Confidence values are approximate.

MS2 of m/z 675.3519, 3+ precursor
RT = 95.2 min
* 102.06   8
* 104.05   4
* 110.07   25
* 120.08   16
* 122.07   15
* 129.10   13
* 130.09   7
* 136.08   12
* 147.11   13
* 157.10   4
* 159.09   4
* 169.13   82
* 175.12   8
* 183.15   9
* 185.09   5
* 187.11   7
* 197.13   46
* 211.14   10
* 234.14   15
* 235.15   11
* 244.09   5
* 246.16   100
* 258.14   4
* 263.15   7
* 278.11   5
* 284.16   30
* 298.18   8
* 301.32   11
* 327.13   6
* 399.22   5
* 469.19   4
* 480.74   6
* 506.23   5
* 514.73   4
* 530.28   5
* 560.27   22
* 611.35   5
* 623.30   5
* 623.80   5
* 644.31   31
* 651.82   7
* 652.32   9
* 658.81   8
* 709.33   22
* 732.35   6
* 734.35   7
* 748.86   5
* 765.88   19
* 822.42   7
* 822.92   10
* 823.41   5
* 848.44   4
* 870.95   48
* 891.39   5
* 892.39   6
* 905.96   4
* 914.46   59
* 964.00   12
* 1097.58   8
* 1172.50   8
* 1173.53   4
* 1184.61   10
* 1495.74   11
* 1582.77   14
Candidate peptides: {"PVSPLLTAAGMARDWPDAR": "99%"}
PTMs: none
Precursor mass error: +1.5 ppm
Backbone bonds with an ion: 11 of 18
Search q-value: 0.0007
Protein's organism: Mus musculus
Neutral mass: 2023.034 Da
Stretches of unproven order: A9-D14, W15-D17
Fragment assignments: 246.16 = y(2); 169.13 = a(2); 914.46 = y(17)^2; 870.95 = y(16)^2; 197.13 = b(2); 644.31 = y(5); 284.16 = b(3); 709.33 = y(13)^2; 765.88 = y(14)^2; 964.00 = y(18)^2; 822.92 = y(15)^2 iso1; 211.14 = internal-PL; 183.15 = internal-PL-CO; 298.18 = internal-SPL; 658.81 = y(12)^2; 175.12 = y(1); 822.42 = y(15)^2; 187.11 = internal-VS; 623.80 = y(11)^2 iso1; 185.09 = internal-SP; 623.30 = y(11)^2; 159.09 = imm. W; 157.10 = internal-SP-CO; 104.05 = imm. M

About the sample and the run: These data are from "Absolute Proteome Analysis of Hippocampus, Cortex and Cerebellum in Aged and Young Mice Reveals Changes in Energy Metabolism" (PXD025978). The sample analysed here came from Mus musculus. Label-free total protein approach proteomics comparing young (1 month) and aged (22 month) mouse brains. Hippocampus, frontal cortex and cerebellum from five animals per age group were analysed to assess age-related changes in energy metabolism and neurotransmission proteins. Recorded for this sample: strain: C57BL/10J; extract: SDS lysate, MED FASP LysC and trypsin digest. Protease used: trypsin. MS instrument: Q Exactive HF | fragmentation: HCD.